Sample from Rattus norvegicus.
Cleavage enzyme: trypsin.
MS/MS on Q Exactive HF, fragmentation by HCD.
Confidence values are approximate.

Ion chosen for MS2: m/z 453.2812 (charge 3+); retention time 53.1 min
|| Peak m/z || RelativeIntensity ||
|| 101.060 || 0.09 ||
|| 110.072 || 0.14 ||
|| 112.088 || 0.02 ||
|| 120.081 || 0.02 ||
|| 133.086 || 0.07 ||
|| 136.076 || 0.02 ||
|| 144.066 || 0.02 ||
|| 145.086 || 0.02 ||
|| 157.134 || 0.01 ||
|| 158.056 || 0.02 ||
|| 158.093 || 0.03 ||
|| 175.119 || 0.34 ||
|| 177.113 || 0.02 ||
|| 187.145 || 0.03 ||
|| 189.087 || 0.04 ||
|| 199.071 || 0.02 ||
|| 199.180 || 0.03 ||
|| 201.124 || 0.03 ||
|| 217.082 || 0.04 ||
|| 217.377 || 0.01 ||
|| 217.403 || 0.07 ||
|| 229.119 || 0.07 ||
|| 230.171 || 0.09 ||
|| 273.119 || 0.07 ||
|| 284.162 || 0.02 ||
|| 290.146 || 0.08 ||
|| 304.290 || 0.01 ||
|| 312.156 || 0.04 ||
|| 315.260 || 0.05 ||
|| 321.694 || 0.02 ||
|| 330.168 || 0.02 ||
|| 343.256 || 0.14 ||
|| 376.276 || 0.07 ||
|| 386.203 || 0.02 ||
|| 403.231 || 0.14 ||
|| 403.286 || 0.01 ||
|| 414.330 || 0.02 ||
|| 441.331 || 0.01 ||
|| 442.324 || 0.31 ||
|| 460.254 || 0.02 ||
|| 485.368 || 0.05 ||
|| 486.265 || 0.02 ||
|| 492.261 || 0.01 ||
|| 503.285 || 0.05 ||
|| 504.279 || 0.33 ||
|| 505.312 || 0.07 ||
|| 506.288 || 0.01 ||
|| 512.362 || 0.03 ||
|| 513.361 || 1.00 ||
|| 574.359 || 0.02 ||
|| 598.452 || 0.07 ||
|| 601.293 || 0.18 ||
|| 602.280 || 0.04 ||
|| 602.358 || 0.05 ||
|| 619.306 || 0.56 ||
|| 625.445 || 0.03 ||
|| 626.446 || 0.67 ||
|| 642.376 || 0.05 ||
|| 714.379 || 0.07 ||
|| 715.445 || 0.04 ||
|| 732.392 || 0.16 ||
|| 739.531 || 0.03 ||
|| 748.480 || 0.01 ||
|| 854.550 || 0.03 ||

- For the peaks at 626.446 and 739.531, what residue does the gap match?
  The gap is 113.085, which matches leucine or isoleucine (L/I), residue mass 113.084.

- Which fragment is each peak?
  immonium R-NH3 (112.09); y1-NH3 (158.09); y1 (175.12); internal DT-CO (189.09); internal DT-H2O (199.07); internal LD-CO (201.12); internal DT (217.08); internal LD (229.12); whole tag (230.17); y2-NH3 (273.12); y2 (290.15); internal LDT-H2O (312.16); a1 (315.26); internal LDT (330.17); b1 (343.26); y3-NH3 (386.20); y3 (403.23); a2 (414.33); b2 (442.32); a3 (485.37); y4-H2O (486.27); y4 (504.28); b3 (513.36); a4 (598.45); y5-H2O (601.29); y5-NH3 (602.28); y5 (619.31); b4 (626.45); y6-H2O (714.38); y6 (732.39); b5 (739.53); b6 (854.55)

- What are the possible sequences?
  - [TMT6plex]-LVALLDTLDR 0.99

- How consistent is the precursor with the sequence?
  With a calculated m/z of 453.2799, the error comes to +2.8 ppm.

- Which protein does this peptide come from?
  Serine/threonine-protein phosphatase 2A activator (Ptpa, A0ABK0L0P6), residues 77 to 86.

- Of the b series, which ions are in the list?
  b1, b2, b3, b4, b5 and b6.

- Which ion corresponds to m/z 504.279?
  m/z 504.279 is due to y4, that is, the last 4 residues (TLDR), charge 1+.